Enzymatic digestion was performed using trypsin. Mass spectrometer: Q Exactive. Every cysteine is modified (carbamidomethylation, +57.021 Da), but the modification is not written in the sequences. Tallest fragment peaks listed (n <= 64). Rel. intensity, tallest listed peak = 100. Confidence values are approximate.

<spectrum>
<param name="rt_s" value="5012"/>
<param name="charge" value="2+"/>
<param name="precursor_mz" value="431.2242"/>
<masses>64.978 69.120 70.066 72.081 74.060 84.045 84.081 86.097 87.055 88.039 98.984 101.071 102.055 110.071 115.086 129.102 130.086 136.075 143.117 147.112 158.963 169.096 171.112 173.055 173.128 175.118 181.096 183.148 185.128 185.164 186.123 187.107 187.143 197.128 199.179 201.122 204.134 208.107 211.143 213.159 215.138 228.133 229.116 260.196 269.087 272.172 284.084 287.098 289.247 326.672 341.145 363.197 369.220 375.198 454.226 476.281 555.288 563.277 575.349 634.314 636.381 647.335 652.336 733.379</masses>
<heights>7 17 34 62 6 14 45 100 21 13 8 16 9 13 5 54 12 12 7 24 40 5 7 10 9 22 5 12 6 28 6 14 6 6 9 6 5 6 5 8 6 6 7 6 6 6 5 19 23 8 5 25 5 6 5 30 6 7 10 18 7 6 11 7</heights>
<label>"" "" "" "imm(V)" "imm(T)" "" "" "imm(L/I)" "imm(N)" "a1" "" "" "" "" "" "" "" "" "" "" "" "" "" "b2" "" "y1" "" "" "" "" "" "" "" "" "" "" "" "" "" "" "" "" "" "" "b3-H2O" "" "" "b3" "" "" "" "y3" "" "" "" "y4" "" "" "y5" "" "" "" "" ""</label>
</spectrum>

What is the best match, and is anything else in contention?
DGNVITSR
Confidence: 0.99

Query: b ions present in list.
b2 and b3.

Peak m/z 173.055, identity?
The ion b2 gives the peak at m/z 173.055; it corresponds to the first 2 residues (DG), charge 1+.